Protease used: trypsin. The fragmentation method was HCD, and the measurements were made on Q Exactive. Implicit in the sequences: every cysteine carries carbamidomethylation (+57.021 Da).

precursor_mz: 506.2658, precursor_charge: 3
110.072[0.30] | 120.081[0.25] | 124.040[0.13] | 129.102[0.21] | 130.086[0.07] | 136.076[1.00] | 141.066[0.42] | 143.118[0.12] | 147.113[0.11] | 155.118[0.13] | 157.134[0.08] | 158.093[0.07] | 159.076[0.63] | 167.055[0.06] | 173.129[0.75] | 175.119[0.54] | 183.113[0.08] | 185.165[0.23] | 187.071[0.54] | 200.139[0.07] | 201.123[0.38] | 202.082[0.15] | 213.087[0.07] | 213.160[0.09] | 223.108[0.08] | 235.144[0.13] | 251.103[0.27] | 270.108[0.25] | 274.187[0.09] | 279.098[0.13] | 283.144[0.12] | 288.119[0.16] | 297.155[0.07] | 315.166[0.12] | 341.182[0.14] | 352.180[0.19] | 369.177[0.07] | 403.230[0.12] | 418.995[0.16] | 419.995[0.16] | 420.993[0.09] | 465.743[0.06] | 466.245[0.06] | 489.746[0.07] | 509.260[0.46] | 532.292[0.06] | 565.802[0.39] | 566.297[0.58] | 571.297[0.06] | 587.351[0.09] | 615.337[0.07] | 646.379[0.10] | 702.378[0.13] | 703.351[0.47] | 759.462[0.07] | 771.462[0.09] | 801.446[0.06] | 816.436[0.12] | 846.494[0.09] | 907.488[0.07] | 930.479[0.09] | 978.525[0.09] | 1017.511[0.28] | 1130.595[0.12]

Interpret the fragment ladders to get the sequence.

The neutral mass calculated from the precursor m/z 506.2658 and charge 3+ is 1515.776 Da.

y ions, from the C-terminus, starting at water plus a proton (19.018):
y1 175.119: +156.101 = R
y3 403.230: +228.111 = a gap consistent with D + L/I, or E + V, or M + P
y4 566.297: +163.067 = Y
y5 703.351: +137.054 = H
y6 816.436: +113.085 = L/I
y7 930.479: +114.043 = N
y8 1017.511: +87.032 = S
y9 1130.595: +113.084 = L/I
Remaining mass between the last y ion and MH+: 386.19 = an unassigned stretch

b series, reading in from the N-terminus, initial value a proton (1.007):
b ion 187.071: +186.064 = a gap consistent with W, or A + D, or E + G
b ion 288.119: +101.048 = T

Given the precursor mass, the b ion at 288.119 and the y ion at 1130.595 break bonds that are 99.08 apart: V

From these steps alone: {186.064}TVLSNLHY{228.111}R. Mass does not tell L from I, so L stands for either.

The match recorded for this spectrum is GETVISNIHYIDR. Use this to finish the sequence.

Gap 186.064 -> GE (186.064)
Gap 228.111 -> ID (228.111)
Calculated mass 1515.768 Da; observed 1515.776 Da.

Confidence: confident, 99%
Annotated peaks: 175.119 y1, 403.230 y3, 566.297 y4, 703.351 y5, 352.180 y5²⁺, 816.436 y6, 930.479 y7, 465.743 y7²⁺, 1017.511 y8, 509.260 y8²⁺, 1130.595 y9, 565.802 y9²⁺, 615.337 y10²⁺, 187.071 b2, 288.119 b3, 158.093 y1-NH3, 270.108 b3-H2O, 369.177 b4-H2O, 159.076 a2, 173.129 int TV-CO, 183.113 int TV-H2O, 185.165 int VI-CO, 201.123 int TV, 202.082 int SN, 213.160 int VI, 297.155 int ISN-H2O, 315.166 int ISN, 110.072 imm. H, 136.076 imm. Y, 466.245 y7²⁺ 13C